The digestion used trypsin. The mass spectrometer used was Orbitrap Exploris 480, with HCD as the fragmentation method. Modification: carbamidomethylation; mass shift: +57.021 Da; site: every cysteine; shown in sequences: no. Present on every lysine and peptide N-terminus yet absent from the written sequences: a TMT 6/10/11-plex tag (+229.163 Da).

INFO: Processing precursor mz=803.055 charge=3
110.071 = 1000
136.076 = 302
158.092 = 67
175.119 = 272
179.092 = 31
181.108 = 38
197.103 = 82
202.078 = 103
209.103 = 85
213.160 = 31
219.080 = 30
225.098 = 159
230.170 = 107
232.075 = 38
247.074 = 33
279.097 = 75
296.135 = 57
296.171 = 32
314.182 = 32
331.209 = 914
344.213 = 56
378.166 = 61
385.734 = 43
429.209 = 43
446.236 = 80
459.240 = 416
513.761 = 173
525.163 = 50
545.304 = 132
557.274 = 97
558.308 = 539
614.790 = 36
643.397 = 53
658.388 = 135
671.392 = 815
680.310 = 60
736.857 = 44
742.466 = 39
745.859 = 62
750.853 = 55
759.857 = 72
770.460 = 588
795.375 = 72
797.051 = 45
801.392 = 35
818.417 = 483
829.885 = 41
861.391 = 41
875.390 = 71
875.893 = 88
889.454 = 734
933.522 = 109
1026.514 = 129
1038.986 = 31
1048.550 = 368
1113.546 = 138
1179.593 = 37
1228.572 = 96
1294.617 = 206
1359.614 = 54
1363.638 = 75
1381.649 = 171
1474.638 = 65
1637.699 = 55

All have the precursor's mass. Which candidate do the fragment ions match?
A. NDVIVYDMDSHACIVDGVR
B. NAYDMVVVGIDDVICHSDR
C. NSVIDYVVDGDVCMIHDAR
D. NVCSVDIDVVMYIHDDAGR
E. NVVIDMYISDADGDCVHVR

A: NDVIVYDMDSHACIVDGVR. How many b and y ions match? 31 for A, 2 for B, 3 for C, 2 for D and 4 for E.

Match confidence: confident
Fragment ions:
110.071: imm(H)
136.076: imm(Y)
158.092: y(1)-NH3
175.119: y(1)
181.108: int HA-CO
197.103: int SH-CO
209.103: int HA
213.160: int VI
219.080: int DM-CO
225.098: int SH
230.170: whole tag
232.075: int AC
247.074: int DM
279.097: int YD
296.135: int SHA
314.182: y(3)-NH3
331.209: y(3)
344.213: b(1)
378.166: int VYD
429.209: y(4)-NH3
446.236: y(4)
459.240: b(2)
513.761: y(9)++
525.163: int YDMD
545.304: y(5)
557.274: y(10)++
558.308: b(3)
614.790: y(11)++
643.397: a(4)
658.388: y(6)
671.392: b(4)
680.310: y(12)++
742.466: a(5)
750.853: b(11)-H2O++
759.857: b(11)++
770.460: b(5)
795.375: b(12)++
797.051: parent-H2O+++
801.392: y(7)-NH3
818.417: y(7)
875.390: b(13)++
875.893: b(13)++ 13C
889.454: y(8)
933.522: b(6)
1026.514: y(9)
1038.986: b(16)++
1048.550: b(7)
1113.546: y(10)
1179.593: b(8)
1228.572: y(11)
1294.617: b(9)
1359.614: y(12)
1363.638: b(10)-H2O
1381.649: b(10)
1474.638: y(13)
1637.699: y(14)